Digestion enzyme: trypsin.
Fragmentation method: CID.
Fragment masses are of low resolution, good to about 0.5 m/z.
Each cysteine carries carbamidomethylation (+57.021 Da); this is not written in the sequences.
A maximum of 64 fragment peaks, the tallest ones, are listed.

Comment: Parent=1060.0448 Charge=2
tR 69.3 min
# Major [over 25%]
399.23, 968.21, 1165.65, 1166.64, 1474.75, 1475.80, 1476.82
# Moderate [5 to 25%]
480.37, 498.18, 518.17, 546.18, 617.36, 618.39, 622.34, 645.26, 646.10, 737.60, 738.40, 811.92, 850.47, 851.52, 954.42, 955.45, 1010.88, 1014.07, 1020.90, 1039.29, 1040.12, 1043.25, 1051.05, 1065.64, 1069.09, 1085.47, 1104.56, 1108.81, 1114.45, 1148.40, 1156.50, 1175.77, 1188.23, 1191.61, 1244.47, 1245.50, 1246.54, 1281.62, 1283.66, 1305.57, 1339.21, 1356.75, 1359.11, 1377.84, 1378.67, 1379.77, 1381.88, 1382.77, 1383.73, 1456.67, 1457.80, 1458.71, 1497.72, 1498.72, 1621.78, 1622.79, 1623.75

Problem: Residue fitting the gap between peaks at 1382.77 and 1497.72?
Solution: The separation is 114.95, consistent with aspartate (D) at residue mass 115.03.

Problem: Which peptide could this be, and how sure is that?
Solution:
- VPWDFPPDTTLLDLQNNK(+6.02) [99%]

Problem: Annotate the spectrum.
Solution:
480.37 b4-H2O
498.18 b4
617.36 a5
622.34 y5
645.26 b5
811.92 y14²⁺
850.47 y7
851.52 y7 isotope
954.42 b8
955.45 b8 isotope
1051.05 precursor-H2O²⁺
1156.50 b10
1165.65 y10
1166.64 y10 isotope
1377.84 y12
1378.67 y12 isotope
1382.77 b12
1383.73 b12 isotope
1474.75 y13
1475.80 y13 isotope
1497.72 b13
1498.72 b13 isotope
1621.78 y14
1622.79 y14 isotope